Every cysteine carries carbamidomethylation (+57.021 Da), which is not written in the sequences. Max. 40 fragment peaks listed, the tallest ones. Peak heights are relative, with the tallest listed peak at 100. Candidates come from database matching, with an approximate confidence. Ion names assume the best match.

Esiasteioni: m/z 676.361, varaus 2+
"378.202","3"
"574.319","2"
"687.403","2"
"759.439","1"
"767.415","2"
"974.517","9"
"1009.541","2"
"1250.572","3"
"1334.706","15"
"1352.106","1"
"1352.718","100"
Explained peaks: 378.202 = b_2; 574.319 = y_6; 687.403 = y_7; 974.517 = y_10
Rank 1: YK[+86.0368]SEALGVGDVK
Probability: 40%
Neutral mass: 1350.707 Da

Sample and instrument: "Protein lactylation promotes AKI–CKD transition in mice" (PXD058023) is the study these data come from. Material from Mus musculus was analysed. Enzyme used for proteolysis: trypsin. Data acquired on timsTOF Pro. The peak lists were processed by MaxQuant, which moves fragments of known charge to their 1+ m/z.